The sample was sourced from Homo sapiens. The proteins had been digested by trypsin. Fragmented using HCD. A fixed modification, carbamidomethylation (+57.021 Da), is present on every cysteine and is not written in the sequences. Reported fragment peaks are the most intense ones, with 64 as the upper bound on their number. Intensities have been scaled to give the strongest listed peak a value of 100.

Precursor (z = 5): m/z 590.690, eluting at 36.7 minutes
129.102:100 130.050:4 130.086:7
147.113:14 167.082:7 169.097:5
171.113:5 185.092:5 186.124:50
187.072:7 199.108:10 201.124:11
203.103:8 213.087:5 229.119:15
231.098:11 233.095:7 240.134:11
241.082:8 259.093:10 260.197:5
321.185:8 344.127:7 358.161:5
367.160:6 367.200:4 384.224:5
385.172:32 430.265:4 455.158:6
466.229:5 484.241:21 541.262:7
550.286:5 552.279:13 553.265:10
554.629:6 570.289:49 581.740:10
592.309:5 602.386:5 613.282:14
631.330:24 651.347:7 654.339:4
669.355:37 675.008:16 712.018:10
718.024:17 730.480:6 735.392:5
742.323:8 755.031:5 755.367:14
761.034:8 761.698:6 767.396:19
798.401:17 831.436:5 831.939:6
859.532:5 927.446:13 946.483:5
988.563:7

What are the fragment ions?
y1-H2O 129.102; y1-NH3 130.086; y1 147.113; b2-NH3 169.097; internal-PT-CO 171.113; b2 186.124; internal-GE 187.072; internal-PT 199.108; internal-EV-CO 201.124; internal-TE-CO 203.103; internal-TE-H2O 213.087; internal-EV 229.119; internal-TE 231.098; internal-MT 233.095; internal-EE-H2O 241.082; internal-EE 259.093; y2 260.197; internal-EVE 358.161; b4-NH3 367.200; b4 384.224; internal-PTGE 385.172; y7++ 430.265; internal-EKPE 484.241; b6-H2O 552.279; b6-NH3 553.265; y14+++ 554.629; b6 570.289; y5 602.386; internal-PTGEVE 613.282; y16+++ 631.330; b7-H2O 651.347; y11++ 654.339; b7 669.355; y17+++ 675.008; y18+++ 718.024; y6 730.480; y13-CH4SO++ 735.392; y19+++ 761.034; y13++ 767.396; b8 798.401; y14++ 831.436; y14++ isotope 831.939; y7 859.532; b9 927.446; y16++ 946.483; y8 988.563

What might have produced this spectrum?
GKPTGEVEEMTEKPEM[+15.9949]TAEEKQTLLK
Probability correct: 90%

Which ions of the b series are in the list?
b2, b4, b6, b7, b8 and b9.

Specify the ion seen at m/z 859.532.
That's y7 at m/z 859.532, in other words the last 7 residues (EKQTLLK), charge 1+.